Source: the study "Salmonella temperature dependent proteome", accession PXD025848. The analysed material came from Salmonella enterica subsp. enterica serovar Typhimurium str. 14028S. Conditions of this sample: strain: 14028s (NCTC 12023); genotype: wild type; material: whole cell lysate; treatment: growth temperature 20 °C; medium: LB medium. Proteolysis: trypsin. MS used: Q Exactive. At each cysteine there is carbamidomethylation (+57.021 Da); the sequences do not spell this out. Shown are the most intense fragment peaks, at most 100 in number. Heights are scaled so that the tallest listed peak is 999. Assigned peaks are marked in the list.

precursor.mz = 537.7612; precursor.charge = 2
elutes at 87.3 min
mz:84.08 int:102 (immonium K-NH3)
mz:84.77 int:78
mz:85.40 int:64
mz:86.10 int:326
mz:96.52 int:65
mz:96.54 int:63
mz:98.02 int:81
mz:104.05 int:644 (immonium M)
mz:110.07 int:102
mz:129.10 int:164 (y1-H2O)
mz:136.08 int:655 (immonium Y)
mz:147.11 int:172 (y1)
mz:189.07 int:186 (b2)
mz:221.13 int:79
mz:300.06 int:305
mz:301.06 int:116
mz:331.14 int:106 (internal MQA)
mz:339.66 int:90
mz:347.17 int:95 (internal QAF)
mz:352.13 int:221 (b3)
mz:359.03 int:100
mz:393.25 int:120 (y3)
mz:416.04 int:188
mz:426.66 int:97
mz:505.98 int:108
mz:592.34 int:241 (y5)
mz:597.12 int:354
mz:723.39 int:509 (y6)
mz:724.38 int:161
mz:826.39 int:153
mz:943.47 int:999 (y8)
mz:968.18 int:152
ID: MGYMQAFVK (0.99)
Molecular formula: C49H75N11O12S2 | Precursor mass error: +3.8 ppm | Intensity explained: 61% | Backbone bonds with an ion: 6 of 8 | Residues whose order the peaks leave open: Q5-A6, F7-V8